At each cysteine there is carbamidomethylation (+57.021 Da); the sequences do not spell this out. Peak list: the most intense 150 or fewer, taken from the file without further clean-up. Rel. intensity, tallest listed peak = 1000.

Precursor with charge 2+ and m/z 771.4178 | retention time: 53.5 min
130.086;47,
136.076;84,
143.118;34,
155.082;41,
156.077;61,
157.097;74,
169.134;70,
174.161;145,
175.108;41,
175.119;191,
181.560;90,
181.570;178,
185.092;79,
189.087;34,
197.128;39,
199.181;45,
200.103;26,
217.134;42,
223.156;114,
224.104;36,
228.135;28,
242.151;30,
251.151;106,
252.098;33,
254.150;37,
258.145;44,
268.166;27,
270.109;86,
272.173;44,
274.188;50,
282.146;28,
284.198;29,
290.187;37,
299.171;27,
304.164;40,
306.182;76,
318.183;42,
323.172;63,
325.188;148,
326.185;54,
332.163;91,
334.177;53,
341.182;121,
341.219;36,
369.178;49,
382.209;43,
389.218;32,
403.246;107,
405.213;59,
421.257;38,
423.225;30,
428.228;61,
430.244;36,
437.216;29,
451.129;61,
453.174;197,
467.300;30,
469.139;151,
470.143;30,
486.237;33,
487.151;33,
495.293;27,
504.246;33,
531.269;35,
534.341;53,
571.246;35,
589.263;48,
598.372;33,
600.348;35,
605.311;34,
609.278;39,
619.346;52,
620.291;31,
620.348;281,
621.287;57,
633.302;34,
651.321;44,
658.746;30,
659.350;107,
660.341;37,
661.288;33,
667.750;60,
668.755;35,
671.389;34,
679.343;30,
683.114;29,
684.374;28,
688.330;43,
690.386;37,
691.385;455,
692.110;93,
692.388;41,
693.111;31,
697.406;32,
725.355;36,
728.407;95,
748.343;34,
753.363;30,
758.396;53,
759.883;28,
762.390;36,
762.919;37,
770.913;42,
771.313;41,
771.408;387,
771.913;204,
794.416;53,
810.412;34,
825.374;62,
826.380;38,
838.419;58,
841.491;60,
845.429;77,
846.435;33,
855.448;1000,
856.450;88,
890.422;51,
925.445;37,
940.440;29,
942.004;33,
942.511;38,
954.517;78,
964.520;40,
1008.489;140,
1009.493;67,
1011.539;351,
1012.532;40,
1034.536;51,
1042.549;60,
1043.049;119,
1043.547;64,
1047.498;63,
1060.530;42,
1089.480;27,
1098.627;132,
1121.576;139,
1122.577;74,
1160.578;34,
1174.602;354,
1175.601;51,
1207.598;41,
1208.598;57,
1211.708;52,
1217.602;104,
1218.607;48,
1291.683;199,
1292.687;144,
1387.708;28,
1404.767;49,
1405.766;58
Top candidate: HLK[+42.0106]LYWGTAPTGR, confident
Molecular formula: C72H108N20O18
Calculated monoisotopic mass: 1540.8150 Da
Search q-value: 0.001
Protein's organism: Saccharomyces cerevisiae
Order not fixed by the main ion series: G7-A9, P10-G12
Peak labels:
1291.683: y11
175.119: y1
1292.687: y11 13C
1008.489: y9
1121.576: y10
223.156: a2
403.246: b3-H2O
659.350: y7
251.151: b2
136.076: imm(Y)
845.429: y8
1122.577: y10 13C
1009.493: y9 13C
1405.766: y12 13C
534.341: b4
1404.767: y12
421.257: b3
430.244: y4
143.118: imm(K(ac))
846.435: y8 13C
697.406: b5

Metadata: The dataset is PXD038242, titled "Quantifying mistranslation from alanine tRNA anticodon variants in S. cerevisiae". Species sampled: Saccharomyces cerevisiae. Experimental condition: material: cells; medium: medium lacking leucine and uracil. Enzymatic digestion was performed using trypsin. These are HCD spectra acquired on Orbitrap Eclipse.